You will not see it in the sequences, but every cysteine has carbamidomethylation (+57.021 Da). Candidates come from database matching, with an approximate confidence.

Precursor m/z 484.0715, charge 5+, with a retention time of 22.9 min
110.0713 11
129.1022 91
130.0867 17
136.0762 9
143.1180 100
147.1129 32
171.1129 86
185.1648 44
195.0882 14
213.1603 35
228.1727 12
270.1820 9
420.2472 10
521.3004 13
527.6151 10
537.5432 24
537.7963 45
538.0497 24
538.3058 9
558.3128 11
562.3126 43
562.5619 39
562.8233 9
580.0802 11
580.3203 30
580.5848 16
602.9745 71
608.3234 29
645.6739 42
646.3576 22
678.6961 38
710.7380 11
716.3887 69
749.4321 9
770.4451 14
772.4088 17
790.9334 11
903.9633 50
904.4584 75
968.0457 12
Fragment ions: [(147.1129, "y1"), (420.2472, "y4"), (521.3004, "y5"), (608.3234, "y6"), (527.6151, "y14 3+"), (903.9633, "y16 2+"), (602.9745, "y16 3+"), (645.6739, "y17 3+"), (678.6961, "y18 3+"), (716.3887, "y19 3+"), (171.1129, "b2"), (270.1820, "b3"), (129.1022, "y1-H2O"), (130.0867, "y1-NH3"), (228.1727, "y2-H2O"), (143.1180, "a2"), (185.1648, "internal VL-CO"), (213.1603, "internal VL"), (110.0713, "imm. H"), (904.4584, "y16 2+ isotope")]
Candidate sequences:
  VAVLVKPEHENRISHVSTSSVK - probable, 90%
PTMs: none
Precursor error: -0.9 ppm
Cleavages seen: 10 of 21
Observed mass: 2415.321 Da

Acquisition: Sample species: Homo sapiens. The sample was digested using trypsin. Fragmented using HCD.